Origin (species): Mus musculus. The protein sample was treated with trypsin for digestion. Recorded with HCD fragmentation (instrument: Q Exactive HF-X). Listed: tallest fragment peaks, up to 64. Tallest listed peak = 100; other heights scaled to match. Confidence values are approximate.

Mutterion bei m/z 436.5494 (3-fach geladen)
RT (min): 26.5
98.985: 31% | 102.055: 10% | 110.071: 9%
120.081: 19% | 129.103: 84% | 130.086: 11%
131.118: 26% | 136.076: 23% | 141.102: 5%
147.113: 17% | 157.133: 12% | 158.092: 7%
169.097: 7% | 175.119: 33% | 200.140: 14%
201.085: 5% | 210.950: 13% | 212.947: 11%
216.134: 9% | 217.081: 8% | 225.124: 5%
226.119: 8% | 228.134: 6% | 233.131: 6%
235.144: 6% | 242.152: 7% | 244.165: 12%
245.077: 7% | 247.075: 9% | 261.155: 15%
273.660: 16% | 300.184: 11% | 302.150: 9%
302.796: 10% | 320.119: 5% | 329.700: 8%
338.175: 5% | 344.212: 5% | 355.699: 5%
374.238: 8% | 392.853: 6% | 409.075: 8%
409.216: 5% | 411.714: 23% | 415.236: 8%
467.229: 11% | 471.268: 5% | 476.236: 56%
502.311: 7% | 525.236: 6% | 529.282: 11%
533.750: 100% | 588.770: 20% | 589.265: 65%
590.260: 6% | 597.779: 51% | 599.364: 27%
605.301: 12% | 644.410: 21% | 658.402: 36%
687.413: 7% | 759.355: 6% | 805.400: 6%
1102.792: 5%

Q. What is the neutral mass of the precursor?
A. By the relation M = (m/z − 1.00728) × 3, M is 1306.626 Da.

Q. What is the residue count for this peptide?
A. The peptide has 10 residues.

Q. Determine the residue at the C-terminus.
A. R (arginine).

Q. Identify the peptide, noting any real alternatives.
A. {"LQDEFENRTR": "99%"}

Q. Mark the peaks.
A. 102.06 (imm. E) | 120.08 (imm. F) | 158.09 (y1-NH3) | 175.12 (y1) | 217.08 (int. DE-CO) | 225.12 (b2-NH3) | 242.15 (b2) | 245.08 (int. DE) | 273.66 (y4++) | 411.71 (y6++) | 467.23 (y7-H2O++) | 476.24 (y7++) | 525.24 (y8-NH3++) | 529.28 (y4-NH3) | 533.75 (y8++) | 588.77 (y9-H2O++) | 589.27 (y9-NH3++) | 597.78 (y9++) | 805.40 (y6-NH3)